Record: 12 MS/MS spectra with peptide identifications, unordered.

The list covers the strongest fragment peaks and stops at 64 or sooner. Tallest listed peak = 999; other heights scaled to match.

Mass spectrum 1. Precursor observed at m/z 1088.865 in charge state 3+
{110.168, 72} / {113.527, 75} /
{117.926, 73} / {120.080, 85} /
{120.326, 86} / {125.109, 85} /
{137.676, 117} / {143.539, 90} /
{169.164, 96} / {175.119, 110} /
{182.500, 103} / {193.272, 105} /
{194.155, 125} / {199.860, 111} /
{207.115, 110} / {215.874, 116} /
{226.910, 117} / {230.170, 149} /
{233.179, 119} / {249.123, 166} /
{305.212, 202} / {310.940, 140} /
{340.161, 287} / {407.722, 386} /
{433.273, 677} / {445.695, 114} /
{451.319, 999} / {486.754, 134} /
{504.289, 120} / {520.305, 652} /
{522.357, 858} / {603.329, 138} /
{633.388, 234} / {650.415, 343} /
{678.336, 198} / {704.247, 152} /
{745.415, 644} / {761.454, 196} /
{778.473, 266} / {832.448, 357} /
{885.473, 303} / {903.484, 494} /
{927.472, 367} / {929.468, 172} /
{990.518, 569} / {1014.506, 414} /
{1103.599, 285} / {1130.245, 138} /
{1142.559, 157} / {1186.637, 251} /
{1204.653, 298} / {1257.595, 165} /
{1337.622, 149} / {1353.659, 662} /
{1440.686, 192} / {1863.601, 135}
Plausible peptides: {"[+304.2071]-QSPQSASLTFGEGTESPGGQSC[+45.9877]QQAK[+304.2071]": "90%"}
Source protein: FERM, ARHGEF and pleckstrin domain-containing protein 1 (Farp1, F8VPU2)
Matched peaks: 120.080 [imm F] | 249.123 [int. TF] | 305.212 [tag ion] | 340.161 [int. PGGQ] | 433.273 [b1] | 451.319 [y1] | 520.305 [b2] | 522.357 [y2] | 633.388 [y3-NH3] | 650.415 [y3] | 745.415 [b4] | 761.454 [y4-NH3] | 778.473 [y4] | 832.448 [b5] | 885.473 [b6-H2O] | 903.484 [b6] | 927.472 [y5] | 990.518 [b7] | 1014.506 [y6] | 1103.599 [b8] | 1142.559 [y7] | 1186.637 [b9-H2O] | 1204.653 [b9] | 1353.659 [y10] | 1440.686 [y11]

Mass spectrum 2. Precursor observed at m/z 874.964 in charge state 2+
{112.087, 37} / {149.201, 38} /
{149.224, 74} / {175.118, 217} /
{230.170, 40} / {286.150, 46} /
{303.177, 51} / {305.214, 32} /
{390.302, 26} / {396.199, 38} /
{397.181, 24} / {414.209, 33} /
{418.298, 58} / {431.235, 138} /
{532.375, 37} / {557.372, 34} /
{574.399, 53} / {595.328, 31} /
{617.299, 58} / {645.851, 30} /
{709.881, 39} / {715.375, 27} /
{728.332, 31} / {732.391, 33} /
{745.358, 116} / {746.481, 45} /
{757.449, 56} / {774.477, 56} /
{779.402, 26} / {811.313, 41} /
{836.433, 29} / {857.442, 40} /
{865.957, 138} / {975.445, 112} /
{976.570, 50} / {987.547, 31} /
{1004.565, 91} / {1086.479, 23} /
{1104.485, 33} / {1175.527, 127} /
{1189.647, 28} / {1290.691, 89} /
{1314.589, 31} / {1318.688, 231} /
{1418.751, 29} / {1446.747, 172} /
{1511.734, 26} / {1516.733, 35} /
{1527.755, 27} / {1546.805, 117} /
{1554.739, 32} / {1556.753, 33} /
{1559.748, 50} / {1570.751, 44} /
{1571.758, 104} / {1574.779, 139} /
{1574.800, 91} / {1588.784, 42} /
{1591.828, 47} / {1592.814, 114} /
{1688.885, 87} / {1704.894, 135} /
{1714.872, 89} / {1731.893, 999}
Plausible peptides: {"(tmtpro)-LRAETEQGEQQR": "99%"}
Intensity explained: 50% | Source protein: Plectin (Plec, Q9QXS1) | Order not shown by the fragments: T5-E6
Matched peaks: 112.087 [imm R-NH3] | 175.118 [y1] | 286.150 [y2-NH3] | 303.177 [y2] | 305.214 [tag ion] | 390.302 [a1] | 414.209 [y3-NH3] | 418.298 [b1] | 431.235 [y3] | 557.372 [b2-NH3] | 574.399 [b2] | 595.328 [b8^2] | 617.299 [y5] | 728.332 [y6-NH3] | 745.358 [y6] | 746.481 [a4] | 757.449 [b4-NH3] | 774.477 [b4] | 865.957 [prec-H2O^2] | 975.445 [y8] | 976.570 [a6] | 987.547 [b6-NH3] | 1004.565 [b6] | 1086.479 [y9-H2O] | 1104.485 [y9] | 1175.527 [y10] | 1189.647 [b8] | 1290.691 [a9] | 1314.589 [y11-NH3] | 1318.688 [b9] | 1418.751 [a10] | 1446.747 [b10] | 1546.805 [a11] | 1574.800 [b11]

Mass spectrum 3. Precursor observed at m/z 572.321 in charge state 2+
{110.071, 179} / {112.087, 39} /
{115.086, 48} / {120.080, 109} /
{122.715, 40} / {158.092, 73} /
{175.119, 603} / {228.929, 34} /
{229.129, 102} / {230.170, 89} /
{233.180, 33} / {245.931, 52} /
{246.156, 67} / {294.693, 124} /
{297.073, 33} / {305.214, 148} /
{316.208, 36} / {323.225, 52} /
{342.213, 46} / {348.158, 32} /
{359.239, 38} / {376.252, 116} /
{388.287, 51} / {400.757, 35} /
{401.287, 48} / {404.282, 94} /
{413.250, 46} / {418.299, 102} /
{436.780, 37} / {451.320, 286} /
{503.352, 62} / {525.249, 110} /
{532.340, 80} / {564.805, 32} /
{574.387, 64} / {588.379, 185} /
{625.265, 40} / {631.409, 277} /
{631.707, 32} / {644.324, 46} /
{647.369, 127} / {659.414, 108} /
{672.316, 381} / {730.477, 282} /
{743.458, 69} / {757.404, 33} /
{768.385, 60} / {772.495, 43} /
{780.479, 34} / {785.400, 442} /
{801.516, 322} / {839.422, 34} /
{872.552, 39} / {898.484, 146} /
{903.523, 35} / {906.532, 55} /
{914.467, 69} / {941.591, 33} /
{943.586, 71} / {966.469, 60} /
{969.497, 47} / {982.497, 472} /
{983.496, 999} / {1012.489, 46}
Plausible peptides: {"[+304.2071]-AC[+45.9877]FLLAR": "90%"}
Source protein: SH3 domain and tetratricopeptide repeats 1 (Sh3tc1, G3X9F6)
Matched peaks: 112.087 [imm R-NH3] | 120.080 [imm F] | 158.092 [y1-NH3] | 175.119 [y1] | 229.129 [y2-NH3] | 246.156 [y2] | 305.214 [tag ion] | 342.213 [y3-NH3] | 359.239 [y3] | 376.252 [b1] | 525.249 [b2] | 644.324 [a3] | 672.316 [b3] | 757.404 [a4] | 768.385 [y6] | 785.400 [b4] | 898.484 [b5]

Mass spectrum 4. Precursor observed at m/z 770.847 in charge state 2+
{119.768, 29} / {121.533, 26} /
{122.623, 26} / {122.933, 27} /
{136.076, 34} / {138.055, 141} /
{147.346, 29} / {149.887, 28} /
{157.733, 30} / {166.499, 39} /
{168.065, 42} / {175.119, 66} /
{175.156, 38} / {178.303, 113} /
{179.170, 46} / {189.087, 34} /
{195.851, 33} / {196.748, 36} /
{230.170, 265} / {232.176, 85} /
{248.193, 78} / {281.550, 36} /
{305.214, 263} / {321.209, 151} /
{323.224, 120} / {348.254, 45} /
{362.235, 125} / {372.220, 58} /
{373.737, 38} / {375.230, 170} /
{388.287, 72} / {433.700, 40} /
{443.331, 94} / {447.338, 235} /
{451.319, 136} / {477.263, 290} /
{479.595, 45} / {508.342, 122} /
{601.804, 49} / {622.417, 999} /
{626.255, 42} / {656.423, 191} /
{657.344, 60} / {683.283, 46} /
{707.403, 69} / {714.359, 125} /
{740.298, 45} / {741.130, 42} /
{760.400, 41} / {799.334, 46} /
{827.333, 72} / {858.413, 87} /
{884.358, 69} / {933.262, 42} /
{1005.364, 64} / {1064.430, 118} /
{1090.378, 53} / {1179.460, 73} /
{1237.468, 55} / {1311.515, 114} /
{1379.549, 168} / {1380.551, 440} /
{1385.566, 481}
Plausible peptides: {"[+304.2071]-GDC[+45.9877]GGSGC[+45.9877]GK[+304.2071]": "90%"}
Source protein: Collagen alpha-1(IV) chain (Col4a1, P02463)
Matched peaks: 305.214 [tag ion] | 362.235 [b1] | 451.319 [y1] | 477.263 [b2] | 508.342 [y2] | 626.255 [b3] | 657.344 [y3] | 683.283 [b4] | 714.359 [y4] | 740.298 [b5] | 799.334 [a6] | 827.333 [b6] | 858.413 [y6] | 884.358 [b7] | 1064.430 [y8] | 1090.378 [b9] | 1179.460 [y9]

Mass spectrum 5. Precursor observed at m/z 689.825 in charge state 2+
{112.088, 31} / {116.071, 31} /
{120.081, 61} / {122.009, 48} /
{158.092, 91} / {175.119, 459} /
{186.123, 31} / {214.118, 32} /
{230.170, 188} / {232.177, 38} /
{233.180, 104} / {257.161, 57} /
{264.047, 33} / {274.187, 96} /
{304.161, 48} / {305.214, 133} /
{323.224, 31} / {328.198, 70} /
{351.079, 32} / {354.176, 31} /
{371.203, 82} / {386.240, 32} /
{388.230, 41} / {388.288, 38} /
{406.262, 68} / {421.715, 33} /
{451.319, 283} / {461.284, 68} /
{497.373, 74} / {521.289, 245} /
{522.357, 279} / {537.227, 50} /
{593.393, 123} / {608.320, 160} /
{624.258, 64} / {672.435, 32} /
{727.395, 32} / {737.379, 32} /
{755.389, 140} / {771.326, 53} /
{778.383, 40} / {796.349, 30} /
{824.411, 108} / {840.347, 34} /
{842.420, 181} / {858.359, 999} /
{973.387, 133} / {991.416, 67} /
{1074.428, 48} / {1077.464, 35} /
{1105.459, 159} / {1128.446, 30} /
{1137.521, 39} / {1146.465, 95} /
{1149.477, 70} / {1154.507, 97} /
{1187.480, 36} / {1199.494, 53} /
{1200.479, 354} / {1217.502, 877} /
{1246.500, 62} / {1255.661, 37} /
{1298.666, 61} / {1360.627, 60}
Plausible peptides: {"[+304.2071]-TDSFSC[+45.9877]NVR": "90%"}
Matched peaks: 112.088 [imm R-NH3] | 120.081 [imm F] | 158.092 [y1-NH3] | 175.119 [y1] | 186.123 [int. NV-CO] | 214.118 [int. NV] | 257.161 [y2-NH3] | 264.047 [int. C[+45.9877]N] | 274.187 [y2] | 305.214 [tag ion] | 351.079 [int. SC[+45.9877]N] | 371.203 [y3-NH3] | 388.230 [y3] | 406.262 [b1] | 521.289 [b2] | 537.227 [y4] | 608.320 [b3] | 624.258 [y5] | 727.395 [a4] | 737.379 [b4-H2O] | 755.389 [b4] | 771.326 [y6] | 824.411 [b5-H2O] | 840.347 [y7-H2O] | 842.420 [b5] | 858.359 [y7] | 973.387 [y8] | 991.416 [b6] | 1077.464 [a7] | 1105.459 [b7]

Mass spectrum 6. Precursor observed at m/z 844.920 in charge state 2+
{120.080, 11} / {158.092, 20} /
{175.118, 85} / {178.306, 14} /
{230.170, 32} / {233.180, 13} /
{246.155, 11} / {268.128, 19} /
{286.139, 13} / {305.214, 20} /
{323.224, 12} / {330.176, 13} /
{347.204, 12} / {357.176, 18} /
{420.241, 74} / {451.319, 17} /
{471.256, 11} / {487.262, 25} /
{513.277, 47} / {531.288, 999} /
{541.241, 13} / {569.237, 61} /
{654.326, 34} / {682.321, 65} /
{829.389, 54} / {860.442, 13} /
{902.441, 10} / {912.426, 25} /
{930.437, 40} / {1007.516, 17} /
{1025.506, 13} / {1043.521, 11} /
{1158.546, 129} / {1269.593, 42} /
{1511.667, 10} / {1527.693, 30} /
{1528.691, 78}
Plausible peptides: {"[+304.2071]-DC[+45.9877]IFTIDPSTAR": "90%"}
Source protein: DIS3-like exonuclease 2 (Dis3l2, Q8CI75)
Matched peaks: 120.080 [imm F] | 158.092 [y1-NH3] | 175.118 [y1] | 246.155 [y2] | 268.128 [int. PST-H2O] | 286.139 [int. PST] | 305.214 [tag ion] | 330.176 [y3-NH3] | 347.204 [y3] | 357.176 [int. PSTA] | 420.241 [b1] | 513.277 [y5-H2O] | 531.288 [y5] | 541.241 [a2] | 569.237 [b2] | 654.326 [a3] | 682.321 [b3] | 829.389 [b4] | 860.442 [y8] | 902.441 [a5] | 912.426 [b5-H2O] | 930.437 [b5] | 1007.516 [y9] | 1025.506 [b6-H2O] | 1043.521 [b6] | 1158.546 [b7] | 1269.593 [y11]

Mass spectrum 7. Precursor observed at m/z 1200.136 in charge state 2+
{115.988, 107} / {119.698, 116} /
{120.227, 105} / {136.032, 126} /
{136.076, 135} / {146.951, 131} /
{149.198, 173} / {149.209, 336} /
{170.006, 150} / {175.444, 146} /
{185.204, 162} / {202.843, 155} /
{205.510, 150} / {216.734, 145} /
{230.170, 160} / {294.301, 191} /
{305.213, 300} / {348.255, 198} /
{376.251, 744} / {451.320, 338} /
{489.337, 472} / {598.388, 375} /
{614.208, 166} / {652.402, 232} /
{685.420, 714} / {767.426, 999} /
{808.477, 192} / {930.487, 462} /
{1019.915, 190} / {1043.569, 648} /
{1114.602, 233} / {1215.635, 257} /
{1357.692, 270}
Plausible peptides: {"(tmtpro)-AIYDYIAADADEVSFK(tmtpro)": "99%"}
Intensity explained: 63% | Order not shown by the fragments: A8-V13
Matched peaks: 136.076 [imm Y] | 305.213 [tag ion] | 348.255 [a1] | 376.251 [b1] | 451.320 [y1] | 489.337 [b2] | 598.388 [y2] | 652.402 [b3] | 685.420 [y3] | 767.426 [b4] | 930.487 [b5] | 1043.569 [b6] | 1114.602 [b7]

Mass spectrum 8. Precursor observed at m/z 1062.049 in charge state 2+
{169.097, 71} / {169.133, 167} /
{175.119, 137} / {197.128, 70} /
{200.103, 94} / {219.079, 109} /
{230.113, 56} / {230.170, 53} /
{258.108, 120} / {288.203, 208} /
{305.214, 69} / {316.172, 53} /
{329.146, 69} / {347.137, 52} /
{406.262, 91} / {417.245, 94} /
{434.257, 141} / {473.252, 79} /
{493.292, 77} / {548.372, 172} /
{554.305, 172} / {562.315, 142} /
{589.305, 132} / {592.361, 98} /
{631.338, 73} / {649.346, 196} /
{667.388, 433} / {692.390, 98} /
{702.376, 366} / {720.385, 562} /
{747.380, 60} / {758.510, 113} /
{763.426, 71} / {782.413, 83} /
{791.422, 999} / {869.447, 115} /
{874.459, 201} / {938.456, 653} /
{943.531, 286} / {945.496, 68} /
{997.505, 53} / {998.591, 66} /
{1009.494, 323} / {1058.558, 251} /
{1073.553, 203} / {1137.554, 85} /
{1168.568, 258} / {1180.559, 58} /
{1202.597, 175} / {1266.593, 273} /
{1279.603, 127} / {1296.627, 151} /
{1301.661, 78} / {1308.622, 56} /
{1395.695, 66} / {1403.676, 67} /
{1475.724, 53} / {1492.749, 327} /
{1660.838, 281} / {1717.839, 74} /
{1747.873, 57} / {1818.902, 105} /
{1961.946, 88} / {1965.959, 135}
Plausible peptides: {"(tmtpro)-TSVQTEDDQLIAGQSAR": "99%"}
Intensity explained: 14% | Order not shown by the fragments: T5-D7, A12-A16
Matched peaks: 175.119 [y1] | 305.214 [tag ion] | 406.262 [b1] | 493.292 [b2] | 589.305 [y6] | 592.361 [b3] | 943.531 [y9] | 1058.558 [y10] | 1180.559 [b8] | 1308.622 [b9] | 1403.676 [y13] | 1717.839 [y16]

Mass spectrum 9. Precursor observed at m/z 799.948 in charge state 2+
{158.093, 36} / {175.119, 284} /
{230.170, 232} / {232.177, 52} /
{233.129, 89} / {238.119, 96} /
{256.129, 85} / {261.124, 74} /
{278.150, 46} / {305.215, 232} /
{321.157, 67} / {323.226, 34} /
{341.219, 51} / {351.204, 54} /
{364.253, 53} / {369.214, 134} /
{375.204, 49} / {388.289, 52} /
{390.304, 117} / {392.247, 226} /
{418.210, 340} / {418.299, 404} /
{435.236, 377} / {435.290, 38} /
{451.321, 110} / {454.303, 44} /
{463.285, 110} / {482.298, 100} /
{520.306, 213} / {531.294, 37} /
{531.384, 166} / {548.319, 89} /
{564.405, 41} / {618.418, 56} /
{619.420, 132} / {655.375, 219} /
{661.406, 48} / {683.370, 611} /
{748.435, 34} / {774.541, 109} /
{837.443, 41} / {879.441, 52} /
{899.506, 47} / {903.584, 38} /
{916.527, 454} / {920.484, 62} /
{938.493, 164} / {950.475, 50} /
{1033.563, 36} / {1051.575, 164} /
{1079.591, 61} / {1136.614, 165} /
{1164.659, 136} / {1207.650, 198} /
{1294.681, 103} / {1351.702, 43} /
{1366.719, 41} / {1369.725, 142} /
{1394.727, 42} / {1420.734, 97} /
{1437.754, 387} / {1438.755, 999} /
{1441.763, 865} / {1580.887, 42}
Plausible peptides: {"(tmtpro)-SAGYPGTLIPYR": "99%"}
Intensity explained: 52% | Source protein: Dehydrogenase/reductase SDR family member 11 (Dhrs11, Q3U0B3) | Order not shown by the fragments: P5-G6, P10-Y11
Matched peaks: 158.093 [y1-NH3] | 175.119 [y1] | 233.129 [int. YP-CO] | 238.119 [int. PGT-H2O] | 256.129 [int. PGT] | 261.124 [int. YP] | 305.215 [tag ion] | 321.157 [y2-NH3] | 364.253 [a1] | 369.214 [int. PGTL] | 392.247 [b1] | 418.210 [y3-NH3] | 435.236 [y3] | 435.290 [a2] | 463.285 [b2] | 482.298 [int. PGTLI] | 520.306 [b3] | 531.294 [y4-NH3] | 548.319 [y4] | 655.375 [a4] | 661.406 [y5] | 683.370 [b4] | 837.443 [b6] | 899.506 [y8-NH3] | 916.527 [y8] | 920.484 [b7-H2O] | 938.493 [b7] | 1033.563 [b8-H2O] | 1051.575 [b8] | 1079.591 [y9] | 1136.614 [y10] | 1164.659 [b9] | 1207.650 [y11]

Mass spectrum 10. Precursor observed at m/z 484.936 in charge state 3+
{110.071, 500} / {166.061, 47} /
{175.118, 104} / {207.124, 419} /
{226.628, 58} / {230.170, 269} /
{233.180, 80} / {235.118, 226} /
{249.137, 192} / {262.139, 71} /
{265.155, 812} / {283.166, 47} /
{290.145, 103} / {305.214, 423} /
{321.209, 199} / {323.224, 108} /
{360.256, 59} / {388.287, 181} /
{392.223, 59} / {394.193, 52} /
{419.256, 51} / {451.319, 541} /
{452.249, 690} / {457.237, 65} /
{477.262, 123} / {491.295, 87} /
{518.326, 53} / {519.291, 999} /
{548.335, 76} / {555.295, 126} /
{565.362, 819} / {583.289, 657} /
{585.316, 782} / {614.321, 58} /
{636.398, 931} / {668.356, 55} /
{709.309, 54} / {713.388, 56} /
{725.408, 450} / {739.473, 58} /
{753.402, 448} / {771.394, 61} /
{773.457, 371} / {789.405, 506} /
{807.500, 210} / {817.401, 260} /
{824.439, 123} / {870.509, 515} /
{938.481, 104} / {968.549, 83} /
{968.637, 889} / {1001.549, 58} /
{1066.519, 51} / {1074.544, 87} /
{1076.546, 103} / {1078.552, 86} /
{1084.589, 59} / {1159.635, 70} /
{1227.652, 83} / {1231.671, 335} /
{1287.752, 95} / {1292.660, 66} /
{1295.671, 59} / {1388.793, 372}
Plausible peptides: {"(tmtpro)-M(ox)MPHANK(tmtpro)": "99%"}
Intensity explained: 51% | Source protein: Apolipoprotein A-IV (Apoa4, P06728) | Order not shown by the fragments: none
Matched peaks: 110.071 [imm H] | 305.214 [tag ion] | 451.319 [y1] | 452.249 [b1] | 519.291 [b2-CH4SO] | 548.335 [y2-NH3] | 555.295 [a2] | 565.362 [y2] | 583.289 [b2] | 636.398 [y3] | 753.402 [b4-CH4SO] | 773.457 [y4] | 789.405 [a4] | 817.401 [b4] | 824.439 [b5-CH4SO] | 870.509 [y5] | 938.481 [b6-CH4SO] | 1001.549 [y6]

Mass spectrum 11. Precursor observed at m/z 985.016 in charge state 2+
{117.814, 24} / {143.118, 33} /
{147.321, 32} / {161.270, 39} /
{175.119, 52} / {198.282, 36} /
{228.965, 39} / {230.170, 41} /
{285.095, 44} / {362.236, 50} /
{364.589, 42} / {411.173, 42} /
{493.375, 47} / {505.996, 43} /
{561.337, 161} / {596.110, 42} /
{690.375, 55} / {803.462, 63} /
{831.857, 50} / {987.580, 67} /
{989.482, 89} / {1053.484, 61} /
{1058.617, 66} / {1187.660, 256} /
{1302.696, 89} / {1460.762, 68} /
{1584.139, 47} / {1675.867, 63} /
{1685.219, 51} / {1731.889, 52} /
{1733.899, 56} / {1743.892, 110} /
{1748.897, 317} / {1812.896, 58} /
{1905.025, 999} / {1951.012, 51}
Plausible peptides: {"(tmtpro)-GM(ox)GTDEAAIIEVLSSR": "99%"}
Intensity explained: 31% | Source protein: Annexin A13 (Anxa13, Q99JG3) | Order not shown by the fragments: G3-T4, V12-S15
Matched peaks: 175.119 [y1] | 362.236 [b1] | 561.337 [y5] | 690.375 [y6] | 803.462 [y7] | 987.580 [y9] | 989.482 [b8-CH4SO] | 1053.484 [b8] | 1058.617 [y10] | 1187.660 [y11] | 1302.696 [y12] | 1460.762 [y14]

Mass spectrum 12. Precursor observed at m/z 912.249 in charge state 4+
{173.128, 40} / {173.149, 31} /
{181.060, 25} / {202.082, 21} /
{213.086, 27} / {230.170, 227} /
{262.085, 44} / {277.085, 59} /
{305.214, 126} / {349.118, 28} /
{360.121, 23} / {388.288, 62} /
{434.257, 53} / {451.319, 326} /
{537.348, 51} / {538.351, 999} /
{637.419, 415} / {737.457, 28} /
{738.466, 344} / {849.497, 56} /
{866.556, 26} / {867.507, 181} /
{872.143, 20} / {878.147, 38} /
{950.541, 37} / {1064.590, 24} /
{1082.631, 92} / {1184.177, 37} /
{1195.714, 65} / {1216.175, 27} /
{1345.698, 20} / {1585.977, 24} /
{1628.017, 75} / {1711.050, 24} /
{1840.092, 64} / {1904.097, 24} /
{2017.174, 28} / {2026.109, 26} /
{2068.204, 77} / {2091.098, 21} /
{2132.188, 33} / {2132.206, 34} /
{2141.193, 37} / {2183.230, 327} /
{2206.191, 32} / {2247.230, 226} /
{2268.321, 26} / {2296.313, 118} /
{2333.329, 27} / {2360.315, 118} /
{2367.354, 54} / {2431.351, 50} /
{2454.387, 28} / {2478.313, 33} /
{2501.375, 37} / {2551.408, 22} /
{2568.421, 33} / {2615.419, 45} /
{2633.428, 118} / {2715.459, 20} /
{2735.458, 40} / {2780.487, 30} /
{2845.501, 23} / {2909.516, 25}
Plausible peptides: {"(tmtpro)-EK(tmtpro)SELK(tmtpro)M(ox)EIDDLASNM(ox)ETVSK(tmtpro)": "99%"}
Intensity explained: 80% | Source protein: Myosin-4 (Myh4, Q5SX39) | Order not shown by the fragments: S3-E4, M7-E8, S14-N15
Matched peaks: 202.082 [int. SN] | 262.085 [int. NM(ox)] | 277.085 [int. M(ox)E] | 305.214 [tag ion] | 349.118 [int. SNM(ox)] | 434.257 [b1] | 451.319 [y1] | 538.351 [y2] | 637.419 [y3] | 738.466 [y4] | 849.497 [y5-H2O] | 866.556 [b2] | 867.507 [y5] | 878.147 [b15^3] | 950.541 [y6-CH4SO] | 1064.590 [y7-CH4SO] | 1082.631 [b4] | 1195.714 [b5] | 1216.175 [b13^2] | 1628.017 [b6] | 1711.050 [b7-CH4SO] | 1840.092 [b8-CH4SO] | 1904.097 [b8] | 2017.174 [b9] | 2068.204 [b10-CH4SO] | 2132.206 [b10] | 2183.230 [b11-CH4SO] | 2247.230 [b11] | 2296.313 [b12-CH4SO] | 2360.315 [b12] | 2367.354 [b13-CH4SO] | 2431.351 [b13] | 2454.387 [b14-CH4SO] | 2501.375 [b14-NH3] | 2568.421 [b15-CH4SO] | 2615.419 [b15-NH3] | 2715.459 [b16-CH4SO]

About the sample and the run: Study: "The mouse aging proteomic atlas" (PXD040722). This one is from Mus musculus. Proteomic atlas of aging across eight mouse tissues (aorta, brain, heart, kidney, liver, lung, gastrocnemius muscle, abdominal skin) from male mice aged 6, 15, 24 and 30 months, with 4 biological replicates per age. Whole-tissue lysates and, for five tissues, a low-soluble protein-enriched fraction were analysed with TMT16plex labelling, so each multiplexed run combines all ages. Proteolysis was carried out with trypsin. Instrument of acquisition: Orbitrap Fusion Lumos.